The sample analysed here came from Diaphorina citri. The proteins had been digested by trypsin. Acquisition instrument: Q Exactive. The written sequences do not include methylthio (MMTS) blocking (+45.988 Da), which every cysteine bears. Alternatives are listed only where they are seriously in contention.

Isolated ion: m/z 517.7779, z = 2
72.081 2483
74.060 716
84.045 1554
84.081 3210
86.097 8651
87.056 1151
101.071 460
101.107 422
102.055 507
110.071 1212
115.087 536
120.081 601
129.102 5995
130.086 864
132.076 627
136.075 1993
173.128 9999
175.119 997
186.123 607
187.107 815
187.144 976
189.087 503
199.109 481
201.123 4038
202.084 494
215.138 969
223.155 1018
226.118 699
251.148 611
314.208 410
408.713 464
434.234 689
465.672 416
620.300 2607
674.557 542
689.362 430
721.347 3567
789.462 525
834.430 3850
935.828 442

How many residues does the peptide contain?
10 residues long.

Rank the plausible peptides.
SILTGETASR, probability 99%

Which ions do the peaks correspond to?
[(173.128, "a2"), (86.097, "immonium L/I"), (201.123, "b2"), (834.430, "y8"), (721.347, "y7"), (620.300, "y6"), (84.045, "immonium E-H2O"), (175.119, "y1"), (187.144, "LT-CO internal"), (215.138, "LT internal"), (74.060, "immonium T"), (434.234, "y4"), (102.055, "immonium E"), (408.713, "y8-H2O(2+)"), (314.208, "b3")]

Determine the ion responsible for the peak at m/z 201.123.
m/z 201.123 is b2: the first 2 residues (SI), charge 1+.